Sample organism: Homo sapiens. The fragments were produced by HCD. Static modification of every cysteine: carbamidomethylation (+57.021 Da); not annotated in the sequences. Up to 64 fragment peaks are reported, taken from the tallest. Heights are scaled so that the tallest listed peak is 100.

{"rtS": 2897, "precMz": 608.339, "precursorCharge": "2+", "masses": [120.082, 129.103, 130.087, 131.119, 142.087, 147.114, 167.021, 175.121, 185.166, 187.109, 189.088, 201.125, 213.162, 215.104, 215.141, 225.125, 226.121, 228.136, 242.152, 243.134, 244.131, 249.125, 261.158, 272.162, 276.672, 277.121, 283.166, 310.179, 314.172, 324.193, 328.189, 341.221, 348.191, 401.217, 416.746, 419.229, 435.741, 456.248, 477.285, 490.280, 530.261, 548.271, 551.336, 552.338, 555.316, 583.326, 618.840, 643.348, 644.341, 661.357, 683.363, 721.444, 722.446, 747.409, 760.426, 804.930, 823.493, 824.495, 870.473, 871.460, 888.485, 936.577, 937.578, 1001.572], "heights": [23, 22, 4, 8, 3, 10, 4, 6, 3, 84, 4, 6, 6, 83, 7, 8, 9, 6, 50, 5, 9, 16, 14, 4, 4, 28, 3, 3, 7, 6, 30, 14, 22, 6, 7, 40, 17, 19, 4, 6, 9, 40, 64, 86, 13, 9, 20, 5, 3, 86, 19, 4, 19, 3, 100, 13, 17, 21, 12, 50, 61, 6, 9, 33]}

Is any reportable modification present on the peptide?
No, none.

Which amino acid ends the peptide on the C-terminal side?
Lysine [K].

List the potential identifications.
DVIQVLEASNK [very high, 99%]

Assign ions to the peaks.
y1-H2O+ = 129.103, y1-NH3+ = 130.087, y1+ = 147.114, int. VI-CO = 185.166, a2+ = 187.109, int. VI = 213.162, b2+ = 215.104, int. LE-CO = 215.141, int. LE-H2O = 225.125, int. QV = 228.136, int. IQ = 242.152, int. LE = 243.134, y2-NH3+ = 244.131, y2+ = 261.158, b3-H2O+ = 310.179, int. LEA = 314.172, b3+ = 328.189, int. VIQ = 341.221, y3+ = 348.191, y4-H2O+ = 401.217, y4+ = 419.229, y8-H2O++ = 435.741, b4+ = 456.248, y5-H2O+ = 530.261, y5+ = 548.271, b5+ = 555.316, y6-H2O+ = 643.348, y6+ = 661.357, y7+ = 760.426, y8-H2O+ = 870.473, y8-NH3+ = 871.460, y8+ = 888.485, y9+ = 1001.572

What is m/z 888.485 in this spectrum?
m/z 888.485, ion y8+, the last 8 residues (QVLEASNK), charge 1+.

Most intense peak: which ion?
Ion y7+ is the peak at m/z 760.426: the last 7 residues (VLEASNK), charge 1+.